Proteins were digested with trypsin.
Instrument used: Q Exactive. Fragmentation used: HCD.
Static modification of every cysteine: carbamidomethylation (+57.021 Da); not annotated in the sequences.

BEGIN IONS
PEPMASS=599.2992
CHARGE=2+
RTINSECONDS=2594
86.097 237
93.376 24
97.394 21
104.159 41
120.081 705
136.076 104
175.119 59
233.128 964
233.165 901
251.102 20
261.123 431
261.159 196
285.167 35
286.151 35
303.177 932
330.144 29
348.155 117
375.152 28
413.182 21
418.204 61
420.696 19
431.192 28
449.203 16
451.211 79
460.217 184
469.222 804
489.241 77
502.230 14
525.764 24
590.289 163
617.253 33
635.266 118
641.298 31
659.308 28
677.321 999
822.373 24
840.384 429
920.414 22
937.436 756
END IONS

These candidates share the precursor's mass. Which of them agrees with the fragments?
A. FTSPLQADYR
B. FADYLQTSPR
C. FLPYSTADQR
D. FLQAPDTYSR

Final answer: C, FLPYSTADQR. b and y ions that find a matching peak: 2 for A, 2 for B, 12 for C and 6 for D.

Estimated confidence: high
Fragment assignments:
y6 677.32
int(PY-CO) 233.13
y2 303.18
a2 233.17
y8^2 469.22
y8 937.44
imm F 120.08
int(PY) 261.12
y7 840.38
imm L/I 86.10
b2 261.16
y8-H2O^2 460.22
y5 590.29
int(PYSTAD) 635.27
int(PYS) 348.16
imm Y 136.08
y4 489.24
y3 418.20
y1 175.12
y2-NH3 286.15
y2-H2O 285.17
int(PYS-H2O) 330.14
y6-H2O 659.31
int(STAD) 375.15
y7-H2O 822.37
y9^2 525.76
y8-NH3 920.41
int(YS) 251.10
y7^2 420.70
int(PYST) 449.20